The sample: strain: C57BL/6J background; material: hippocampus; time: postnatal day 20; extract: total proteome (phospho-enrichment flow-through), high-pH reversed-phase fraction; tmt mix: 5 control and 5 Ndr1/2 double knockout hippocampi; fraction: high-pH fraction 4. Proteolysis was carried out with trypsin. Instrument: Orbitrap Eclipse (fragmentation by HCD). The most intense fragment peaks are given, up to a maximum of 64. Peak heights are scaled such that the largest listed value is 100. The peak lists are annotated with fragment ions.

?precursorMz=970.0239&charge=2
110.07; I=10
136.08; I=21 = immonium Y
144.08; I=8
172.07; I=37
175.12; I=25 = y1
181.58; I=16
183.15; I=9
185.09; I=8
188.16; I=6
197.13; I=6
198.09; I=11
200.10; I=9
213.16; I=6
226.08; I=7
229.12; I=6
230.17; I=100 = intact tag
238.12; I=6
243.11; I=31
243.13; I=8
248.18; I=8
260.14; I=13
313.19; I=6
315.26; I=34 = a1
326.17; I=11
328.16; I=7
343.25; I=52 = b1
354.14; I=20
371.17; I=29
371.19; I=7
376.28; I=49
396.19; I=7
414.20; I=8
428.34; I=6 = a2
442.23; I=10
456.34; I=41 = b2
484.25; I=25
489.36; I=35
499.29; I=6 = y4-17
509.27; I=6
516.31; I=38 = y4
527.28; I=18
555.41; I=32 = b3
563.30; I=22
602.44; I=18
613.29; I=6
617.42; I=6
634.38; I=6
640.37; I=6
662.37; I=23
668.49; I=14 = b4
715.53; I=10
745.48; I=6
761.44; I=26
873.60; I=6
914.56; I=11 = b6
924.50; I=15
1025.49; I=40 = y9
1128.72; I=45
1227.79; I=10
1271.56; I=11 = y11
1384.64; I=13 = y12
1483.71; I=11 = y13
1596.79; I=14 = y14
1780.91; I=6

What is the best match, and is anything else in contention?
[TMT6plex]-IIVIMDSYGSDLVER
Match probability: 99%

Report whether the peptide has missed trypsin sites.
The peptide contains none.